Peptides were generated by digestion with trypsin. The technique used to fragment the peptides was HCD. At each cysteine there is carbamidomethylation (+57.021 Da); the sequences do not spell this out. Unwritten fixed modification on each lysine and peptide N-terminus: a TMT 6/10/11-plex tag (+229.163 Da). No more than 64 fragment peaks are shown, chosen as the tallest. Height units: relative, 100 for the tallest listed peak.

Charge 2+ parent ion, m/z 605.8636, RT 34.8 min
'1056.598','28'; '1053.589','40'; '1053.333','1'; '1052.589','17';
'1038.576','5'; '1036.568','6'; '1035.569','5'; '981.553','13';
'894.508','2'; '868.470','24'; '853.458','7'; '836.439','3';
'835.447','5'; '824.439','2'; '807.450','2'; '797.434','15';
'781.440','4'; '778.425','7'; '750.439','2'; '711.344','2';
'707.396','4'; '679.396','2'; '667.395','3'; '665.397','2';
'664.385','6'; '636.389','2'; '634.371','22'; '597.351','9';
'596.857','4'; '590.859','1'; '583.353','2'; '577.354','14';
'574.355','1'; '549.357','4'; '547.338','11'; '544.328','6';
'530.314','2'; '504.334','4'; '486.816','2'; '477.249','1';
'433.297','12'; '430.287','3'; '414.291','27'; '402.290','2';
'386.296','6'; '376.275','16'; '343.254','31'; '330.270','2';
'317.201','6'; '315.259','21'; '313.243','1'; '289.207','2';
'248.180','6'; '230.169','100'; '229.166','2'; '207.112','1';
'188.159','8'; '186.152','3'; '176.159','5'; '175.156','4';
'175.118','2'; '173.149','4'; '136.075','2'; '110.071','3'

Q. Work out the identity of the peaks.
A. 136.08 [Y immonium], 230.17 [tag ion], 315.26 [a1], 343.25 [b1], 376.28 [y1], 386.30 [a2], 414.29 [b2], 433.30 [y2], 530.31 [y3-NH3], 547.34 [y3], 549.36 [a3], 577.35 [b3], 596.86 [p-H2O 2+], 597.35 [p-NH3 2+], 634.37 [y4], 636.39 [a4], 664.39 [b4], 778.43 [b5], 797.43 [y5], 807.45 [a6], 835.45 [b6], 868.47 [y6]

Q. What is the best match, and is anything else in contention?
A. LAYSNGK (firm)

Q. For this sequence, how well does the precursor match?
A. The error is +0.3 ppm relative to the theoretical m/z of 605.8634.